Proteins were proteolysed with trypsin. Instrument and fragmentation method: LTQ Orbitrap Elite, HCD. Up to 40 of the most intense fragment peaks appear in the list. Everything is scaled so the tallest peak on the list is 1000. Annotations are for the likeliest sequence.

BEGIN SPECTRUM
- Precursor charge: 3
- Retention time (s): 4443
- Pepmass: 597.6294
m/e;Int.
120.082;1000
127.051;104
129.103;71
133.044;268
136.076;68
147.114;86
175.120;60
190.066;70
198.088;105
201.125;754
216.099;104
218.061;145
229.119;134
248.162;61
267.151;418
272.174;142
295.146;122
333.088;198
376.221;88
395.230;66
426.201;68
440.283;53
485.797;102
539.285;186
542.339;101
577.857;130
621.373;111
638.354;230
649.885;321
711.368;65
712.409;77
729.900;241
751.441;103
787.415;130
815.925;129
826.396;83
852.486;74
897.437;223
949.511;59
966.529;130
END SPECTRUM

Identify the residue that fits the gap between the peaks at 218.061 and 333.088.
The separation is 115.027, consistent with aspartate (D) at residue mass 115.027.

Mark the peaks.
| m/z | ion |
|---|---|
| 133.04 | a1+ |
| 175.12 | y1+ |
| 190.07 | a2+ |
| 198.09 | int(GSA-H2O) |
| 216.10 | int(GSA) |
| 218.06 | b2+ |
| 272.17 | y2+ |
| 333.09 | b3+ |
| 485.80 | y9++ |
| 542.34 | y10++ |
| 577.86 | y11++ |
| 621.37 | y12++ |
| 649.89 | y13++ |
| 712.41 | y6-NH3+ |
| 729.90 | y14++ |
| 787.42 | y15++ |
| 815.93 | y16++ |

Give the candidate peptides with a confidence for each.
1. C[+57.0215]GDC[+57.0215]GSALAGISTLRPR, 0.99
Likely also present: FFADSTGAFTK (2+, m/z 596.29): y1+ 147.11, y2+ 248.16, b2+ 295.15, y3+ 395.23, y7+ 711.37, y8+ 826.40, y9+ 897.44